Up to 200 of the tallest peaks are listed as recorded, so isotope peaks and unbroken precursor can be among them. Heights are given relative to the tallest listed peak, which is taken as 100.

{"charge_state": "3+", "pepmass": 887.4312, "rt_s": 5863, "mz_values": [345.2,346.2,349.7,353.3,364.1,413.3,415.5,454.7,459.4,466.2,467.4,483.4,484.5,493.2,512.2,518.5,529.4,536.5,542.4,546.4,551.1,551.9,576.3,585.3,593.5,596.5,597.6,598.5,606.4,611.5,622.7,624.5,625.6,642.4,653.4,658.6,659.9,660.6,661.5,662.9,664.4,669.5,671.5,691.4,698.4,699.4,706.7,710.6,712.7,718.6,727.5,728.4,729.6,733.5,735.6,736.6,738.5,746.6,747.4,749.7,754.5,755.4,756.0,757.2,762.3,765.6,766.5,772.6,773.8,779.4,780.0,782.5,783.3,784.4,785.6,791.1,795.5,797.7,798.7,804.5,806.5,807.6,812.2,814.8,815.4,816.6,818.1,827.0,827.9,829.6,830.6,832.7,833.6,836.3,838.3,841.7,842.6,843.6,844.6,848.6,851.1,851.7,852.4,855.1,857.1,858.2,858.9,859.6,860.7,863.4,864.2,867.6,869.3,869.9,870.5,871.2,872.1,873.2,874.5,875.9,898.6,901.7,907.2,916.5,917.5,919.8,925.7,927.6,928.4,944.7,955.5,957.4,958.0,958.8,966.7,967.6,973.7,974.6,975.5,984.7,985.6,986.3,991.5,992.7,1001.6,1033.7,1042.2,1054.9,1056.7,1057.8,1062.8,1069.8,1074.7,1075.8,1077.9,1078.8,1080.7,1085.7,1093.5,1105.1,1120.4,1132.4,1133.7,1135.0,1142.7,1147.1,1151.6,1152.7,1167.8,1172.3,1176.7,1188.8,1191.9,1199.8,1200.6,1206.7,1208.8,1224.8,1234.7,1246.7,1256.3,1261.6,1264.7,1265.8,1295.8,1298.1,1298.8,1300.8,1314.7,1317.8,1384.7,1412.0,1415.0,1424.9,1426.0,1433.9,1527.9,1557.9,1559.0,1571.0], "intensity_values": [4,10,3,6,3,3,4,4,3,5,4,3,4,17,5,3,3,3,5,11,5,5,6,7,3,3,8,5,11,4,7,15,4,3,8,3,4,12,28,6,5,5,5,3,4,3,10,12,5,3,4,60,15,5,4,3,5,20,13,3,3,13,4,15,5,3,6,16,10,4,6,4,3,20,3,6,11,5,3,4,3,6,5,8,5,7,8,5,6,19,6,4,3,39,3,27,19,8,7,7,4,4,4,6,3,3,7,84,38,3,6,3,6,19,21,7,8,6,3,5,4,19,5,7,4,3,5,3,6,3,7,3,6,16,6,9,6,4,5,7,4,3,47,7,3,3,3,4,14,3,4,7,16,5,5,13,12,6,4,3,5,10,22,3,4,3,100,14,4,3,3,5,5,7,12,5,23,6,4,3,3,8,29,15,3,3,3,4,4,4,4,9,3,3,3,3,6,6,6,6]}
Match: ALTLFEALPEGQEGAC[Carbamidomethyl]GSTPEEQLL
Reliability: 0.90
Mods: carbamidomethylation on C16 | Theoretical neutral mass: 2659.2687 Da | Mass error: +1.1 ppm | Share of listed intensity explained: 22% | Source protein: TonB-dependent receptor (MXAN_1450, Q1DCB6) | Location: 549-573 | Species: Myxococcus xanthus | Measured neutral mass: 2659.272 Da | Termini: one end was not made by the enzyme
Labelled peaks: 546.4 b(5), 710.6 y(6)-H2O, 728.4 y(6), 746.6 b(7), 829.6 y(7), 830.6 y(7) isotope, 841.7 b(8)-H2O, 842.6 b(8)-H2O isotope, 859.6 b(8), 860.7 b(8) isotope, 973.7 y(9), 974.6 y(9) isotope, 1085.7 b(10), 1133.7 y(10), 1142.7 b(11), 1208.8 b(23)++, 1261.6 y(12), 1527.9 b(15)

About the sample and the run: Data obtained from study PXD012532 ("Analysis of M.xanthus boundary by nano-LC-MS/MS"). Material from Myxococcus xanthus DK 1622 was analysed. The sample: strain: DK1622; material: colony cells from interaction zone; medium: CTT agar (1.5%); pairing: wild type with wild type (non-boundary); genotype: wild type. Protease used: trypsin. Peptides were fragmented with CID and the spectra were recorded on LTQ Orbitrap Velos. Expect fragment mass errors of up to 0.5 m/z.